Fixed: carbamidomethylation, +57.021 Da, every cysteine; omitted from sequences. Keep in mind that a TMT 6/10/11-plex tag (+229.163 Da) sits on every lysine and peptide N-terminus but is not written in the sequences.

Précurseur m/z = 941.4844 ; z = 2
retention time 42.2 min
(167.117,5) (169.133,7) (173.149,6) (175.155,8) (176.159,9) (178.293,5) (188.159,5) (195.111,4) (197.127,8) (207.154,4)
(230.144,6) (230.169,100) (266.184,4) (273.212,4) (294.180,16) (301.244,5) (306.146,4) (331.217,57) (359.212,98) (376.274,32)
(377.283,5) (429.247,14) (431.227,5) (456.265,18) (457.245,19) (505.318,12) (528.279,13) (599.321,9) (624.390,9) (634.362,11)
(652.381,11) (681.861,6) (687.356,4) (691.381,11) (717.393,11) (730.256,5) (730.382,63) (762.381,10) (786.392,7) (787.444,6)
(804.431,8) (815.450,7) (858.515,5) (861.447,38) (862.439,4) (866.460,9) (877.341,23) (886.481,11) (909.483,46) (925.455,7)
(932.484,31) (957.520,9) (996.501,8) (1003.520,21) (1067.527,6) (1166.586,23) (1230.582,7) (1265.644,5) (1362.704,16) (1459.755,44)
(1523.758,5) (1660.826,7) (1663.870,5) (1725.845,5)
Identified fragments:
- 230.169: tag ion
- 294.180: int. PPV
- 306.146: int. YAA
- 331.217: a1
- 359.212: b1
- 376.274: y1
- 431.227: int. PVYA
- 456.265: b2
- 457.245: int. PPVY
- 505.318: y2
- 528.279: int. PPVYA
- 599.321: int. PPVYAA
- 624.390: a4
- 634.362: y3
- 652.381: b4
- 717.393: y4-CH4SO
- 730.382: y12-CH4SO^2+
- 762.381: y12^2+
- 804.431: y5-CH4SO
- 815.450: b5
- 861.447: y6-CH4SO
- 886.481: b6
- 909.483: precursor-CH4SO^2+
- 925.455: y6
- 932.484: precursor-H2O^2+
- 957.520: b7
- 1003.520: y8-CH4SO
- 1067.527: y8
- 1166.586: y9-CH4SO
- 1230.582: y9
- 1362.704: y11-CH4SO
- 1459.755: y12-CH4SO
- 1523.758: y12
Proposed sequence: EPPVYAAGSM[Oxidation]EEK (confidence 99%)
PTMs: oxidation on M10 | Formula: C77[13C]8H134N16[15N]2O27S | Monoisotopic mass: 1880.9596 Da | Intensity explained: 79% | Bonds covered: 9 of 12 | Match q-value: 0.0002 | Observed mass: 1880.954 Da

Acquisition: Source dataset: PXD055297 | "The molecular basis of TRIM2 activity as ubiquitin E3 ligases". The study covers Homo sapiens and Mus musculus. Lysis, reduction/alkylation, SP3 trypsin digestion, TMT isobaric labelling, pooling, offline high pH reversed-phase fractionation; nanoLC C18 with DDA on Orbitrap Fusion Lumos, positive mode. Recorded for this sample: method: TMT isobaric labelling, high pH reversed-phase fractionation, nanoLC-MS/MS DDA; fraction: fraction 7. The peptides result from digestion with trypsin. Ions fragmented via HCD.